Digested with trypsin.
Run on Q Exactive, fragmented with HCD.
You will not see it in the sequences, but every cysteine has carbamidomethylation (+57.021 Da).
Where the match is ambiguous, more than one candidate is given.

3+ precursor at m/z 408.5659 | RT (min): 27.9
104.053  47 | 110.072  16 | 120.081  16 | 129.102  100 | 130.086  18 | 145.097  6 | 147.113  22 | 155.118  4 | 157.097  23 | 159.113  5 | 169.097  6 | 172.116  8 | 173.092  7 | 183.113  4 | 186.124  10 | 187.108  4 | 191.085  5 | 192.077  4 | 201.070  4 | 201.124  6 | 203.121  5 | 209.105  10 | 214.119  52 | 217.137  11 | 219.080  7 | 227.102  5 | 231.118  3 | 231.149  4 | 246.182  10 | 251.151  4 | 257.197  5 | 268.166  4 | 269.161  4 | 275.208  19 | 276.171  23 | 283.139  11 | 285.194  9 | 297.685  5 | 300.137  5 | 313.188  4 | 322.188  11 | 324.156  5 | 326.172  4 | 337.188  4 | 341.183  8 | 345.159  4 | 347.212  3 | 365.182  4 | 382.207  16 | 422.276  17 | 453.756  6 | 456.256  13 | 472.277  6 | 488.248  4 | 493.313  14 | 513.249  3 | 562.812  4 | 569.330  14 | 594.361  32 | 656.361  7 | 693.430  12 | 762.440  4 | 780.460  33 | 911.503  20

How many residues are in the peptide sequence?
The peptide is 10 residues long.

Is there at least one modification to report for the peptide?
The answer is no.

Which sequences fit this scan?
VNVFDNLFKK
ID confidence: very high
Could also be: none in contention

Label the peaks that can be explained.
  120.081 F immonium
  129.102 y1-H2O
  130.086 y1-NH3
  147.113 y1
  186.124 a2
  214.119 b2
  257.197 y2-H2O
  275.208 y2
  285.194 a3
  313.188 b3
  422.276 y3
  456.256 y7 2+
  562.812 y9 2+
  911.503 y7

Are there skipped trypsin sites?
missed=1; after K9.